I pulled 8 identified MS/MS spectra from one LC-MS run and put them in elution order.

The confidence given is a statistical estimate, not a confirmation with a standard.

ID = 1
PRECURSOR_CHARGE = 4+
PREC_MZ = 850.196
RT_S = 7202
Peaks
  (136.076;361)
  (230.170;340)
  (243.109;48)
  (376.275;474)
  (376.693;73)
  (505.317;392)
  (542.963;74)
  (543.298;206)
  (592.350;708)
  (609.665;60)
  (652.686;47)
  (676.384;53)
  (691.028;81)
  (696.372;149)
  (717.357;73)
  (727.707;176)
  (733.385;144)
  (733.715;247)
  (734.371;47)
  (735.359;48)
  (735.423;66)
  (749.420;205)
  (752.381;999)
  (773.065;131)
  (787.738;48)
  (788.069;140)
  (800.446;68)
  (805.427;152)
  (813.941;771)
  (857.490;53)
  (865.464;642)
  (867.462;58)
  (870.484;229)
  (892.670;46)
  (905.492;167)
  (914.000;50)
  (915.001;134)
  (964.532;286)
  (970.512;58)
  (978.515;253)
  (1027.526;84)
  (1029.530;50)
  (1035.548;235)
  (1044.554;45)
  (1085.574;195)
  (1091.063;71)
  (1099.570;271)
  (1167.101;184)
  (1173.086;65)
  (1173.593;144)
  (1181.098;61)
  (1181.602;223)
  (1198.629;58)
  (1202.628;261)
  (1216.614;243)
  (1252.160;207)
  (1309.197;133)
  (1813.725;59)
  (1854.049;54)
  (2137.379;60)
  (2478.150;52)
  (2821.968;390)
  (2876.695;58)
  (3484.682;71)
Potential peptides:
1. [+229.1629]-RRPVSVSPSSSQEISENQYAVIC[+57.0215]SEK[+229.1629] via the M+2 peak - very strong
Formula: C138[13C]8H241N39[15N]2O49S
Calculated monoisotopic mass: 3394.7557 Da
Labelled peaks: 136.076: immonium Y, 230.170: cleaved tag, 243.109: internal NQ, 376.275: y1, 376.693: y4 2+, 505.317: y2, 542.963: b13 3+, 543.298: b13 3+ 13C, 592.350: y3, 609.665: b15 3+, 652.686: b16 3+, 676.384: b11-H2O 2+, 733.385: b18 3+, 733.715: b18 3+ 13C, 734.371: y4-H2O, 735.359: y4-NH3, 749.420: b12 2+, 752.381: y4, 787.738: b19 3+, 788.069: b19 3+ 13C, 805.427: b13-NH3 2+, 813.941: b13 2+, 865.464: y5, 870.484: b14 2+, 905.492: b15-NH3 2+, 914.000: b15 2+, 964.532: y6, 978.515: b16 2+, 1035.548: b17 2+, 1091.063: b18-NH3 2+, 1099.570: b18 2+, 1181.098: b19 2+, 1181.602: y8-NH3, 1198.629: y8, 1216.614: b20 2+

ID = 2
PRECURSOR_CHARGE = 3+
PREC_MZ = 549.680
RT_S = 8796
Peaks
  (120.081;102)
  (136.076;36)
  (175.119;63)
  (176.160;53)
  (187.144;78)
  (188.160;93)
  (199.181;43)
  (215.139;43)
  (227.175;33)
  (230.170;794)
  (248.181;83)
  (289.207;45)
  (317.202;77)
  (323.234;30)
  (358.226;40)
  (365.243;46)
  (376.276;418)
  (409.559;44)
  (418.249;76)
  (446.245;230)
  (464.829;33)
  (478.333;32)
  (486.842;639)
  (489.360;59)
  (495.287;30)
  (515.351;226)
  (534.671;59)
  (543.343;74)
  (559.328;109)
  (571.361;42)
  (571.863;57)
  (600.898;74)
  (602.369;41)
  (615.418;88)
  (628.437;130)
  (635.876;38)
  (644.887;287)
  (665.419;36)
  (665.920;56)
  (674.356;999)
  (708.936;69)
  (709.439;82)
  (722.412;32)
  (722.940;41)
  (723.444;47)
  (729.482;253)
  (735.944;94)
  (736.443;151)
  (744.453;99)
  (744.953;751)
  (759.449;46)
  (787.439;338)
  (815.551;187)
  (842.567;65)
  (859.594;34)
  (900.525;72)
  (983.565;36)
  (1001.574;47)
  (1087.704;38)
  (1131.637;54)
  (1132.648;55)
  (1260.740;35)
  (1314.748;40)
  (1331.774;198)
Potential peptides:
1. [+229.1629]-SEIDLLTIRK[+229.1629] via the M+1 peak - very strong
Formula: C68[13C]8H134N16[15N]2O21
Calculated monoisotopic mass: 1645.0180 Da
Labelled peaks: 187.144: internal LT-CO, 199.181: internal LL-CO, 215.139: internal LT, 227.175: internal LL, 230.170: cleaved tag, 289.207: a1, 317.202: b1, 323.234: y3 2+, 365.243: y4-NH3 2+, 376.276: y1, 418.249: a2, 446.245: b2, 478.333: y6-NH3 2+, 486.842: y6 2+, 515.351: y2-NH3, 543.343: precursor-H2O 3+, 559.328: b3, 600.898: y8 2+, 628.437: y3-NH3, 635.876: b9 2+, 665.419: y9 2+, 665.920: y9 2+ 13C, 674.356: b4, 729.482: y4-NH3, 759.449: a5, 787.439: b5, 842.567: y5-NH3, 859.594: y5, 900.525: b6, 983.565: b7-H2O, 1001.574: b7, 1087.704: y7

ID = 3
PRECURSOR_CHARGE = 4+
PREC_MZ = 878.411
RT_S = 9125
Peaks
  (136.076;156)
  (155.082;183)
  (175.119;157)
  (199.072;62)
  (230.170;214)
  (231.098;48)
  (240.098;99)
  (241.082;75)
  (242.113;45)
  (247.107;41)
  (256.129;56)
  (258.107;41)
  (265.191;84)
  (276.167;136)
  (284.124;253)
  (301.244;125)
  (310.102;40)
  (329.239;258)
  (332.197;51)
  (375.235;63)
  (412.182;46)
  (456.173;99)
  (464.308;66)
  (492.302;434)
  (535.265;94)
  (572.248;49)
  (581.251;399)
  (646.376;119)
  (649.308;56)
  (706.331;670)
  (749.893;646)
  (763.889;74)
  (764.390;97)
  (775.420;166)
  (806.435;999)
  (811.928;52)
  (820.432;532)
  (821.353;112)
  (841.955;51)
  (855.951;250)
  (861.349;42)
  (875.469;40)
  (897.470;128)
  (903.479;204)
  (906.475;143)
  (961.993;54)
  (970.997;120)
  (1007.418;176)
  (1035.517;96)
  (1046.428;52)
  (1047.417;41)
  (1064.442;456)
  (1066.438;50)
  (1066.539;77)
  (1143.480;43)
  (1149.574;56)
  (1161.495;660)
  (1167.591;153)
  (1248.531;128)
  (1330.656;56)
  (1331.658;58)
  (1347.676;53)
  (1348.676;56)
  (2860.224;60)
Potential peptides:
1. [+229.1629]-VYPGEQYTYM[+15.9949]LLATEEQSPGEGDGNC[+57.0215]VTR via the M+1 peak - very strong
Formula: C147[13C]4H230N37[15N]O54S2
Calculated monoisotopic mass: 3508.5966 Da
Labelled peaks: 136.076: immonium Y, 155.082: internal PG, 175.119: y1, 230.170: cleaved tag, 231.098: internal TE, 240.098: internal EQ-H2O, 242.113: internal SPG, 258.107: internal EQ, 276.167: y2, 284.124: internal PGE, 301.244: a1, 329.239: b1, 375.235: y3, 412.182: internal PGEQ, 456.173: internal PGEGD, 464.308: a2, 492.302: b2, 535.265: y4, 572.248: y11-H2O 2+, 581.251: y11 2+, 646.376: b4, 649.308: y5, 706.331: y6, 775.420: b5, 821.353: y7, 861.349: y8-NH3, 903.479: b6, 1007.418: y9, 1046.428: y10-H2O, 1047.417: y10-NH3, 1064.442: y10, 1066.539: b7, 1143.480: y11-H2O, 1149.574: b8-H2O, 1161.495: y11, 1167.591: b8, 1248.531: y12, 1330.656: b9, 1331.658: b9 13C

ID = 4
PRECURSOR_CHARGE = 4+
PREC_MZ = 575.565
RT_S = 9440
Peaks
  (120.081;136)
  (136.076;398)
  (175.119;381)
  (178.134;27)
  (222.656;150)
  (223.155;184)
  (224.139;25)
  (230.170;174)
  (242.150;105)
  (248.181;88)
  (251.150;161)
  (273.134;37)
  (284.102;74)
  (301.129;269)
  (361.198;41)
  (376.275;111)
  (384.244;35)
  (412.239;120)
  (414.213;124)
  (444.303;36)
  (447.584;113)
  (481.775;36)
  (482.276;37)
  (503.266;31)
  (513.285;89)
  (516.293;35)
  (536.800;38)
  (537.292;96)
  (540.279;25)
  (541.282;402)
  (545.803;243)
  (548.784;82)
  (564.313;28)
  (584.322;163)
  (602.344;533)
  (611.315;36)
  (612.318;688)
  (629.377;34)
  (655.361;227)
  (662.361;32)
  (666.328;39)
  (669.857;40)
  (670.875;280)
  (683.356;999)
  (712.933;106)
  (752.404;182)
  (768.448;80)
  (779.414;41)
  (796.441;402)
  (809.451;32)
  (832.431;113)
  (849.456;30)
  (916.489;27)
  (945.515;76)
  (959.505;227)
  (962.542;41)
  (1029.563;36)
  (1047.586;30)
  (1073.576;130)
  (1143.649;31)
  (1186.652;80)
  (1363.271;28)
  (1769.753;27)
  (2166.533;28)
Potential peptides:
1. [+229.1629]-E[-18.0106]AEAAIYHLQLFEELRR - strong
Formula: C102[13C]4H164N27[15N]O29
Calculated monoisotopic mass: 2298.2324 Da
Labelled peaks: 120.081: immonium F, 136.076: immonium Y, 175.119: y1, 222.656: y3 2+, 223.155: internal HL-CO, 230.170: cleaved tag, 242.150: internal LQ, 251.150: internal HL, 273.134: internal YH-CO, 301.129: internal YH, 384.244: a2, 412.239: b2, 414.213: internal IYH, 444.303: y3, 447.584: y10 3+, 481.775: y7 2+, 482.276: y7 2+ 13C, 513.285: a3, 536.800: y8-H2O 2+, 537.292: y8-NH3 2+, 541.282: b3, 545.803: y8 2+, 548.784: b8 2+, 584.322: a4, 602.344: y9 2+, 612.318: b4, 655.361: a5, 662.361: y10-NH3 2+, 670.875: y10 2+, 683.356: b5, 752.404: y11 2+, 768.448: a6, 796.441: b6, 832.431: y6-NH3, 849.456: y6, 945.515: y7-NH3, 959.505: b7, 962.542: y7, 1073.576: y8-NH3, 1186.652: y9-NH3

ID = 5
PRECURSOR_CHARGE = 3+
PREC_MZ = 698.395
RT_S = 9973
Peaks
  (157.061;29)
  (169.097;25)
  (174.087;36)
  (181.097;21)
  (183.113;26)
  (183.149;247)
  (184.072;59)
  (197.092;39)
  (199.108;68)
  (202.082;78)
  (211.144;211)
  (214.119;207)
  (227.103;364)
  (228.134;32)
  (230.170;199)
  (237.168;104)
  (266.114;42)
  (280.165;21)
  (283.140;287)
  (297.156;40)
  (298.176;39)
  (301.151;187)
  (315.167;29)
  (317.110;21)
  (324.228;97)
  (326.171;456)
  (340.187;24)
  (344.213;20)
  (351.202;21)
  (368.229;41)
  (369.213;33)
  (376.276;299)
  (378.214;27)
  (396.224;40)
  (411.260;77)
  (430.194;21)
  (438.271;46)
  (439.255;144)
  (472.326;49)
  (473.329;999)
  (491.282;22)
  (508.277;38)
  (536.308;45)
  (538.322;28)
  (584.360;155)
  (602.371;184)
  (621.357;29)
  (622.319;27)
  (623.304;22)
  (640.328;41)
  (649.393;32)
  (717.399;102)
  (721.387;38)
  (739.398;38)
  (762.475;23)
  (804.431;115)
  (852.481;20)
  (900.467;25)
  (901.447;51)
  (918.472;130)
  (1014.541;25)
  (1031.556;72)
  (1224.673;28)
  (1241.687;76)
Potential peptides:
1. VNSLPEVLPILNSDEPK[+229.1629] - very strong
Formula: C91[13C]4H158N21[15N]O30
Calculated monoisotopic mass: 2092.1619 Da
Labelled peaks: 174.087: internal NS-CO, 183.149: internal LP-CO, 184.072: internal NS-H2O, 197.092: b2-NH3, 199.108: internal PE-CO, 202.082: internal NS, 211.144: internal LP, 214.119: b2, 227.103: internal PE, 228.134: internal LN, 230.170: cleaved tag, 237.168: y2 2+, 280.165: internal SLP-H2O, 283.140: b3-H2O, 297.156: internal NSL-H2O, 298.176: internal SLP, 301.151: b3, 315.167: internal NSL, 317.110: internal NSD, 324.228: internal LPI, 326.171: internal PEV, 340.187: internal LPE, 376.276: y1, 396.224: b4-H2O, 430.194: internal LNSD, 438.271: internal PILN, 439.255: internal LPEV, 473.329: y2, 536.308: internal PEVLP, 584.360: y3-H2O, 602.371: y3, 621.357: y9 2+, 622.319: b6-H2O, 623.304: b6-NH3, 640.328: b6, 649.393: internal PEVLPI, 717.399: y4, 721.387: b7-H2O, 739.398: b7, 804.431: y5, 852.481: b8, 900.467: y6-H2O, 901.447: y6-NH3, 918.472: y6, 1031.556: y7, 1224.673: y9-NH3, 1241.687: y9

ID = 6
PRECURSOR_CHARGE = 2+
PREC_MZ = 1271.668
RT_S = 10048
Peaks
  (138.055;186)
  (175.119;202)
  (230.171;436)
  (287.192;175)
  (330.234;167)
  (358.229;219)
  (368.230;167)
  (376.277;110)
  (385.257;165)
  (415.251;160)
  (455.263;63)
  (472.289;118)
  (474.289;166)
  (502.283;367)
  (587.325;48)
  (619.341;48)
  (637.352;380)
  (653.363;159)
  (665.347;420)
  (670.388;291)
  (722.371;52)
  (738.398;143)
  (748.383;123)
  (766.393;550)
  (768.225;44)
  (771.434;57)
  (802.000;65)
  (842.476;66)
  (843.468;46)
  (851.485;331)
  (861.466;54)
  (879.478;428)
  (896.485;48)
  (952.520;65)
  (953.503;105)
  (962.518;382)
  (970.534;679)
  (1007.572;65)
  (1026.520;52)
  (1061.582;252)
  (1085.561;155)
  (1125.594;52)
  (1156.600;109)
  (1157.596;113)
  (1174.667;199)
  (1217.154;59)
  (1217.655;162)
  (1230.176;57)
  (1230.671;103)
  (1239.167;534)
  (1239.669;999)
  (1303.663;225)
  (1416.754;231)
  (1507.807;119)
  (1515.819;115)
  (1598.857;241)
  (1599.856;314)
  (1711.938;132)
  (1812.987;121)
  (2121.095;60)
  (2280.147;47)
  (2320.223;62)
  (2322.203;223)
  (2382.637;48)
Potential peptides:
1. [+229.1629]-GAGSYTIM[+15.9949]VLFADQATPTSPIR via the M+1 peak - very strong
Formula: C110[13C]4H182N27[15N]O35S
Calculated monoisotopic mass: 2540.3148 Da
Labelled peaks: 175.119: y1, 230.171: cleaved tag, 287.192: b1, 330.234: a2, 358.229: b2, 368.230: y3-NH3, 385.257: y3, 415.251: b3, 455.263: y4-NH3, 472.289: y4, 474.289: a4, 502.283: b4, 637.352: a5, 653.363: y6-NH3, 665.347: b5, 670.388: y6, 738.398: a6, 748.383: b6-H2O, 766.393: b6, 771.434: y7, 842.476: y8, 851.485: a7, 861.466: b7-H2O, 879.478: b7, 952.520: y9-H2O, 953.503: y9-NH3, 962.518: b8-CH4SO, 970.534: y9, 1026.520: b8, 1061.582: b9-CH4SO, 1085.561: y10, 1125.594: b9, 1156.600: y11, 1157.596: y11 13C, 1174.667: b10-CH4SO, 1239.167: precursor-CH4SO 2+, 1239.669: precursor-CH4SO 2+ 13C, 1303.663: y12, 1416.754: y13, 1507.807: b13-CH4SO, 1515.819: y14, 1598.857: y15-CH4SO, 1599.856: y15-CH4SO 13C, 1711.938: y16-CH4SO, 1812.987: y17-CH4SO

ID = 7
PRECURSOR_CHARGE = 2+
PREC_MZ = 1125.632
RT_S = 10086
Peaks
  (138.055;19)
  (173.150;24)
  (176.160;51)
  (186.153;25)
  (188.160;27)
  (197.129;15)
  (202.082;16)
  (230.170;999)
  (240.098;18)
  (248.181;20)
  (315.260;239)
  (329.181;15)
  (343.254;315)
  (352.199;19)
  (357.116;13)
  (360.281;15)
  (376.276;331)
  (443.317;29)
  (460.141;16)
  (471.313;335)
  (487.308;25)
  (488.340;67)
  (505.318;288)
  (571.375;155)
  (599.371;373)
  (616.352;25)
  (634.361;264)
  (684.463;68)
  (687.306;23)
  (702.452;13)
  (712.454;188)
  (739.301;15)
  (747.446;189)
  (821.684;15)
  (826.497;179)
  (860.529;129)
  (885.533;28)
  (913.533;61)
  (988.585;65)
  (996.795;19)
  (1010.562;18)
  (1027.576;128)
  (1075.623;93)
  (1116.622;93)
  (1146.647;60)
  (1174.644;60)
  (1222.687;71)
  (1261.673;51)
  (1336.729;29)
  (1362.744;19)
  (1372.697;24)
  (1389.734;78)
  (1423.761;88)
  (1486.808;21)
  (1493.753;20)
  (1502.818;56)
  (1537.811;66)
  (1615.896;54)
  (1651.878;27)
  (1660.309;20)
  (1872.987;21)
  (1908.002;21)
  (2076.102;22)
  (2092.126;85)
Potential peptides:
1. [+229.1629]-IQQLNSNFSQLLEEK[+229.1629] via the M+1 peak - very strong
Formula: C94[13C]8H167N23[15N]2O31
Calculated monoisotopic mass: 2248.2469 Da
Labelled peaks: 202.082: internal NS, 230.170: cleaved tag, 315.260: a1, 329.181: internal SQL, 343.254: b1, 376.276: y1, 443.317: a2, 471.313: b2, 487.308: y2-H2O, 505.318: y2, 571.375: a3, 599.371: b3, 616.352: y3-H2O, 634.361: y3, 684.463: a4, 712.454: b4, 747.446: y4, 826.497: b5, 860.529: y5, 885.533: a6, 913.533: b6, 988.585: y6, 1027.576: b7, 1075.623: y7, 1116.622: precursor-NH3 2+, 1146.647: a8, 1174.644: b8, 1222.687: y8, 1261.673: b9, 1336.729: y9, 1372.697: b10-NH3, 1389.734: b10, 1423.761: y10, 1502.818: b11, 1537.811: y11, 1615.896: b12

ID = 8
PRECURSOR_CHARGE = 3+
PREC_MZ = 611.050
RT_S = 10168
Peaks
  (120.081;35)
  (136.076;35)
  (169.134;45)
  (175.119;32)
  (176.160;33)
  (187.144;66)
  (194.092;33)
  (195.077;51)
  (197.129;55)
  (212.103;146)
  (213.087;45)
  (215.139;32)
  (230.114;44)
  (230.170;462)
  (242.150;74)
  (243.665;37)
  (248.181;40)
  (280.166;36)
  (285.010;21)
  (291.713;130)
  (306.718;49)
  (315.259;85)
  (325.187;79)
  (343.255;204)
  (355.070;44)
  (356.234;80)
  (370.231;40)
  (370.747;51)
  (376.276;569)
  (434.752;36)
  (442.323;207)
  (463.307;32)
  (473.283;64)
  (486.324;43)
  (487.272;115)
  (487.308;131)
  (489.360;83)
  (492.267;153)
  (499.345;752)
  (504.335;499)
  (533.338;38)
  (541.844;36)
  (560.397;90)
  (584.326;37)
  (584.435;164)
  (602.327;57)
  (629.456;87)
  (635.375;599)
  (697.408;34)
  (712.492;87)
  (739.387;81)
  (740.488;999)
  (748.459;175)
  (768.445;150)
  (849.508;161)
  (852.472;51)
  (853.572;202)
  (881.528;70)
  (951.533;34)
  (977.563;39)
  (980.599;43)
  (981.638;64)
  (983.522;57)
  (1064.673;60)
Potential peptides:
1. [+229.1629]-LVGIQIQTLMQK[+229.1629] via the M+1 peak - very strong
Formula: C77[13C]8H150N18[15N]2O21S
Calculated monoisotopic mass: 1829.1214 Da
Labelled peaks: 187.144: internal TL-CO, 197.129: internal TL-H2O, 212.103: internal QT-H2O, 215.139: internal TL, 230.114: internal QT, 230.170: cleaved tag, 242.150: internal IQ, 315.259: a1, 343.255: b1, 376.276: y1, 442.323: b2, 486.324: y2-H2O, 487.308: y2-NH3, 499.345: b3, 504.335: y2, 635.375: y3, 712.492: a5, 740.488: b5, 748.459: y4, 849.508: y5, 853.572: b6, 977.563: y6, 981.638: b7, 1064.673: b8-H2O

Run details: The sample was obtained from Homo sapiens. Experimental condition: material: lung tissue; clinical group: never-smoker lung adenocarcinoma without EGFR or ALK alteration; extract: tryptic peptides, high-pH reversed-phase fraction, global proteome; fraction: 9. Peptides were generated by digestion with trypsin. Fragmentation by HCD; spectra measured on Q Exactive.